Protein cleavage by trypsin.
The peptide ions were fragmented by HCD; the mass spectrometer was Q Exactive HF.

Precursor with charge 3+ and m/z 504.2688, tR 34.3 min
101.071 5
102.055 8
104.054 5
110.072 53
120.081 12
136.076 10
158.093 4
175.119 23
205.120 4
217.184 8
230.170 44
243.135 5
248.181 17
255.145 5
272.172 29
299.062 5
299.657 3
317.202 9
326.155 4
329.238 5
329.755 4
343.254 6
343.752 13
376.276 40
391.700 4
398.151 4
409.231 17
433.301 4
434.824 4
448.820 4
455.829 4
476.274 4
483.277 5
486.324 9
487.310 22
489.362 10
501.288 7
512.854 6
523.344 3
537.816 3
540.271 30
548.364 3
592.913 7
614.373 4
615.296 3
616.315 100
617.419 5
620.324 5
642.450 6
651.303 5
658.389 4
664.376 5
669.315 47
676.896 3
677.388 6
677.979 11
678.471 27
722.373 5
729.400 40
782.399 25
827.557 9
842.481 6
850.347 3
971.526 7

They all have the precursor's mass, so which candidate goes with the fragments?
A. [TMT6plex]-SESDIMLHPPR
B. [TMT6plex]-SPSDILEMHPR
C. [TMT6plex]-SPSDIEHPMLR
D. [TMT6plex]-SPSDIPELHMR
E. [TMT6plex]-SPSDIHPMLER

B - [TMT6plex]-SPSDILEMHPR. Compare the matched b and y ions: 4 for A, 14 for B, 7 for C, 7 for D and 7 for E.

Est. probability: 99%
Peaks accounted for: 175.119: y1+; 272.172: y2+; 409.231: y3+; 205.120: y3++; 540.271: y4+; 669.315: y5+; 782.399: y6+; 391.700: y6++; 317.202: b1+; 501.288: b3+; 616.315: b4+; 729.400: b5+; 842.481: b6+; 971.526: b7+; 158.093: y1-NH3+; 255.145: y2-NH3+; 651.303: y5-H2O+; 326.155: y5-H2O++; 483.277: b3-H2O+; 243.135: internal LE; 398.151: internal EMH; 102.055: immonium E; 104.054: immonium M; 110.072: immonium H; 230.170: intact tag